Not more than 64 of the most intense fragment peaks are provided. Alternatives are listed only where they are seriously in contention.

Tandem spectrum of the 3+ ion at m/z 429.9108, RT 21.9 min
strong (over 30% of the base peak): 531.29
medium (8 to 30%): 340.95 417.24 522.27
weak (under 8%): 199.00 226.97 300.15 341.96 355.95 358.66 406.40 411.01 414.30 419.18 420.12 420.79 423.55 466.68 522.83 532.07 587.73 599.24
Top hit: LIEVPHPNVGGR (fairly high)
Mods: none
Calculated monoisotopic mass: 1286.7095 Da
Error: +0.8 ppm
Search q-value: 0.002
Species: Halobacterium salinarum
Residues the ladder does not order: P5-R12
Ion assignments:
  531.29 y_10²⁺
  522.27 y_10-H2O²⁺
  417.24 y_8²⁺
  226.97 b_2
  199.00 a_2
  466.68 y_9²⁺
  587.73 y_11²⁺

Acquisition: Species listed for the study: Halobacterium salinarum and Homo sapiens. Experimental condition: strain: NRC-1; material: gas vesicle-depleted cell lysate; medium: complex Halobacterium medium with trace metals (CM+). Proteins were cut into peptides with trypsin. Setup: LTQ Orbitrap, CID. MS2 resolution: low (0.5 m/z tolerance).